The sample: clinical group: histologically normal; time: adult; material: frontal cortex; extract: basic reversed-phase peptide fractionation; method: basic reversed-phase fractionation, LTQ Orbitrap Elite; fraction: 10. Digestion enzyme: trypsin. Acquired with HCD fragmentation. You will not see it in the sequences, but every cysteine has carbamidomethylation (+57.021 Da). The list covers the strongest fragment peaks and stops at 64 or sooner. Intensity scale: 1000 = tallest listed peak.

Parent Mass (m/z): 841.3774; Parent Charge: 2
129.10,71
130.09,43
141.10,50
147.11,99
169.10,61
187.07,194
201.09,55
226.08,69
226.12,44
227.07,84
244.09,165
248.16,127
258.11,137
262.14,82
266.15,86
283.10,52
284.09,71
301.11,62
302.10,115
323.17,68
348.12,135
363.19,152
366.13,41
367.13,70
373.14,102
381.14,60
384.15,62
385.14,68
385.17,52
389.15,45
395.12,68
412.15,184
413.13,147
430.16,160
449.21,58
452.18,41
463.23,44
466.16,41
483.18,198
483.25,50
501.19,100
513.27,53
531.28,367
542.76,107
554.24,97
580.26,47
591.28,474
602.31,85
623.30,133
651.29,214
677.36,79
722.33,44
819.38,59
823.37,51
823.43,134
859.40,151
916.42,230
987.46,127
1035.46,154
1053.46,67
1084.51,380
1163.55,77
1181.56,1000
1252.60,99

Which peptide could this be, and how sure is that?
1) QDGEAPPAGPCAPATDK | almost certain

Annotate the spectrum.
y1 (147.11); y2 (262.14); y3 (363.19); y5 (531.28); y6 (602.31); y8 (859.40); y9 (916.42); y10 (987.46); y11 (1084.51); y11²⁺ (542.76); y12 (1181.56); y12²⁺ (591.28); y13 (1252.60); b2 (244.09); b3 (301.11); b4 (430.16); b5 (501.19); y1-H2O (129.10); y1-NH3 (130.09); y5-H2O (513.27); y12-H2O (1163.55); b2-H2O (226.08); b2-NH3 (227.07); b3-H2O (283.10); b3-NH3 (284.09); b4-H2O (412.15); b4-NH3 (413.13); b5-H2O (483.18); int(AP-CO) (141.10); int(AP) (169.10); int(GE) (187.07); int(EA) (201.09); int(PAG) (226.12); int(GEA) (258.11); int(APP) (266.15); int(DGE) (302.10); int(PPAG) (323.17); int(DGEA) (373.14); int(PATD) (385.17); int(PAGPCA) (554.24); int(PPAGPC) (580.26)

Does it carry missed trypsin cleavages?
There are none.